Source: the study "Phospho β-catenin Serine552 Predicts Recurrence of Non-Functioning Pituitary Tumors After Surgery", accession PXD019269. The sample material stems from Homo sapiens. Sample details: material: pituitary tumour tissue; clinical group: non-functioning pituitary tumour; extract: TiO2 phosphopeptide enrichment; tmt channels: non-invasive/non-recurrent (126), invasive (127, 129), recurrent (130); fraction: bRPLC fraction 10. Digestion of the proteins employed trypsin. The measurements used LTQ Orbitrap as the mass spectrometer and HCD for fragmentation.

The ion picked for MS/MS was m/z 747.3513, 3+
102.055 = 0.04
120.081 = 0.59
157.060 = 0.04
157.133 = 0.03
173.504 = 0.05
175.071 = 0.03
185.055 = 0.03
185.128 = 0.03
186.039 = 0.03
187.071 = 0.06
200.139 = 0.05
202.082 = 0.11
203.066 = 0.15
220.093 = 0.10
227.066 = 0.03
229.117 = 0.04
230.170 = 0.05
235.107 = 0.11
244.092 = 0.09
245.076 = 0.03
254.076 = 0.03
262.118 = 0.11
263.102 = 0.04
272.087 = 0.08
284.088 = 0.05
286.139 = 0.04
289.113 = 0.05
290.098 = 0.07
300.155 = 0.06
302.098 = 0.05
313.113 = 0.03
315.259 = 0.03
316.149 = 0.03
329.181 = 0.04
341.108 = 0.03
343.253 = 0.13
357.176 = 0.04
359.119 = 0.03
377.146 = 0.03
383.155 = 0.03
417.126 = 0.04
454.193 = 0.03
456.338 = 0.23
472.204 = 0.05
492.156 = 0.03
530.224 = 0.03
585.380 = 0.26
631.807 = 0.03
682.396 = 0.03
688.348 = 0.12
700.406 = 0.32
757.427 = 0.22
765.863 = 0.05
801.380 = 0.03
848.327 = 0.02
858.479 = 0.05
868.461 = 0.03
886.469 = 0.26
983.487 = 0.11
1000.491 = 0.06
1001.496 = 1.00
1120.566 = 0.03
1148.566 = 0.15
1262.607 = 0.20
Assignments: 102.055: imm. E, 120.081: imm. F, 157.060: SS-H2O internal, 157.133: AL-CO internal, 175.071: SS internal, 185.128: AL internal, 187.071: GE internal, 202.082: y2-H2O, 203.066: y2-NH3, 220.093: y2, 227.066: ED-H2O internal, 229.117: LD internal, 230.170: whole tag, 235.107: DF-CO internal, 244.092: GDA internal, 245.076: ED internal, 262.118: FN internal, 263.102: DF internal, 284.088: EDG-H2O internal, 286.139: LGD internal, 289.113: y3-H2O, 290.098: y3-NH3, 300.155: DAL internal, 302.098: EDG internal, 315.259: a1, 316.149: LDS internal, 343.253: b1, 357.176: LGDA internal, 377.146: DFN internal, 417.126: DGED internal, 456.338: b2, 492.156: y5-NH3, 585.380: b3, 682.396: b4-H2O, 700.406: b4, 757.427: b5, 848.327: y9-NH3, 858.479: a6, 868.461: b6-H2O, 886.469: b6, 983.487: b7-H2O, 1001.496: b7, 1120.566: a8, 1148.566: b8, 1262.607: b9
Hits:
  [+229.1629]-LLEDGEDFNLGDALDSSNS - 0.99
Mods: a TMT 6/10/11-plex tag on the N-terminus
Chemical formula: C91[13C]4H147N22[15N]O39
Calculated mass: 2239.0331 Da
Mass error: -0.5 ppm
Intensity explained: 87%
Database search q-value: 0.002
Protein: Keratin, type I cytoskeletal 18 (KRT18, P05783)
Residues: 383-401
Species: Homo sapiens
Precursor neutral mass: 2239.032 Da